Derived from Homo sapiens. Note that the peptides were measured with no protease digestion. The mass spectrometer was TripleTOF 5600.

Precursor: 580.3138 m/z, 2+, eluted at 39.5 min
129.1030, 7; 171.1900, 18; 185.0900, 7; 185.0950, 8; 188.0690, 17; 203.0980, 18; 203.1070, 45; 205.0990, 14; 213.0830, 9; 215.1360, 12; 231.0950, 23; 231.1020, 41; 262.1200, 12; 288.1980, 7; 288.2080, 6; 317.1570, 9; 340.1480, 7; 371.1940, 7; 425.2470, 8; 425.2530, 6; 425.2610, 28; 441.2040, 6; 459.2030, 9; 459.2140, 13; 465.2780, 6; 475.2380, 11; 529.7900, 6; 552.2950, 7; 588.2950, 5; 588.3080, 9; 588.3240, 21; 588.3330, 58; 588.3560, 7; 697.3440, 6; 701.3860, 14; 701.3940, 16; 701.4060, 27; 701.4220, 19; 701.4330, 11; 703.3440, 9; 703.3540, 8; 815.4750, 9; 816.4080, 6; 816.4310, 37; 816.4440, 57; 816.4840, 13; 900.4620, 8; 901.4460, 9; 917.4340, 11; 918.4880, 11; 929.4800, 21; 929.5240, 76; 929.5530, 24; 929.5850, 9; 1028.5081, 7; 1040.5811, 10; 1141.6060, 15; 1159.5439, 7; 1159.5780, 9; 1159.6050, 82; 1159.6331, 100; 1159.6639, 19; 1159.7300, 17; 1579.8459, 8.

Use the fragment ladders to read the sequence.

Precursor at m/z 580.3138 and 2+, hence neutral mass 1158.613 Da.

y-ion series, C-terminus onward, starting at 19.018 (water plus a proton):
y2 288.2080: +269.1902 = possibly L/I + R (order not shown)
y3 425.2610: +137.0530 = H
y4 588.3240: +163.0630 = Y
y5 701.4060: +113.0820 = L/I
y6 816.4310: +115.0250 = D
y7 929.5240: +113.0930 = L/I
Between the last y ion and the whole peptide (MH+): 230.10 = possibly E + T, or M + V (order not shown)

b series, read from the N-terminus, beginning at a proton (1.007):
b2 231.0950: +230.0877 = possibly E + T (order not shown)
b4 459.2140: +228.1190 = possibly D + L/I, or E + V (order not shown)
b 1028.5081: +569.2941 = a gap that this step does not resolve
Difference between MH+ less water and the last b ion: 113.10 = L/I

Given the precursor mass, the b ion at 1028.5081 and the y ion at 288.2080 break bonds that are 156.09 apart: R

Combined: (230.0877 Da)LDLYHRL. These steps give only the mass of each gap. Each L may be isoleucine.

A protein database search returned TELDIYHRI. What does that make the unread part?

The gap of 230.0877 is TE, calculated 230.090.
The peptide's calculated mass is 1158.603 Da.

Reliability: near certain
Assigned peaks: 213.0830 b2-H2O; 231.0950 b2; 288.2080 y2; 425.2610 y3; 441.2040 b4-H2O; 459.2140 b4; 529.7900 y8²⁺; 588.3240 y4; 701.4060 y5; 816.4310 y6; 929.5240 y7; 1028.5081 b8; 1159.6050 prec